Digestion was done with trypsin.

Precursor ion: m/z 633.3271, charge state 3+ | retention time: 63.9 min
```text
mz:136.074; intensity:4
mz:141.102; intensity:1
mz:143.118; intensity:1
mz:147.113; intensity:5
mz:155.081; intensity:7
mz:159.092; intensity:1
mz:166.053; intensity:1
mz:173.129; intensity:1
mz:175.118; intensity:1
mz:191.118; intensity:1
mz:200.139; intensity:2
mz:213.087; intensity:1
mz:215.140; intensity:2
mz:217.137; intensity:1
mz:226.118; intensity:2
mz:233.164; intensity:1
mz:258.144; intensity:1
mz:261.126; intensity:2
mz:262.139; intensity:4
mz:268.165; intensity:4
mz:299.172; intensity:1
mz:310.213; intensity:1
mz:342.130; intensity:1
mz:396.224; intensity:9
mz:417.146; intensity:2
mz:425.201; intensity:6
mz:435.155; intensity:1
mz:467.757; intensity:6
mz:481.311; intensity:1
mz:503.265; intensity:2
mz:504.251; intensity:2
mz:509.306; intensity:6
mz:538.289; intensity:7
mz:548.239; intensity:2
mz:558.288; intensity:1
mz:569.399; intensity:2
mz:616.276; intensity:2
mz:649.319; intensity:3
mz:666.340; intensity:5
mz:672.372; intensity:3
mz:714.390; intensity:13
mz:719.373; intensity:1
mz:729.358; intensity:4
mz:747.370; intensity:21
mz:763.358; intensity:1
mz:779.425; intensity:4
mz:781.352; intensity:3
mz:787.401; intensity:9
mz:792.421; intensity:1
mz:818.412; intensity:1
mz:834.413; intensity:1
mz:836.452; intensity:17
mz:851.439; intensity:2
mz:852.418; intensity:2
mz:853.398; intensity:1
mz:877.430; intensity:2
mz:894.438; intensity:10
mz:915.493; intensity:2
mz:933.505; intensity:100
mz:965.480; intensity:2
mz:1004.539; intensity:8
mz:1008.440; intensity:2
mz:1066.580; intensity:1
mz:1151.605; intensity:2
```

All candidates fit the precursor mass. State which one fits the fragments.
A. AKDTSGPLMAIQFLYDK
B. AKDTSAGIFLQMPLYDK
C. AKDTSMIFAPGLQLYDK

Best fit: C
In terms of matched b and y ions, the counts are 6 for A, 8 for B and 15 for C.

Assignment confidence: secure, 99%
Interpreted peaks:
136.074 imm Y
147.113 y1
155.081 PG internal
200.139 b2
226.118 APG internal
262.139 y2
268.165 PGL internal
299.172 GLQ internal
396.224 PGLQ internal
425.201 y3
435.155 DTSM internal
509.306 PGLQL internal
538.289 y4
616.276 b6-H2O
649.319 y5-NH3
666.340 y5
672.372 PGLQLY internal
719.373 a7
729.358 b7-H2O
747.370 b7
779.425 y6
792.421 y14²⁺
836.452 y7
894.438 b8
915.493 y8-H2O
933.505 y8
965.480 b9
1004.539 y9
1151.605 y10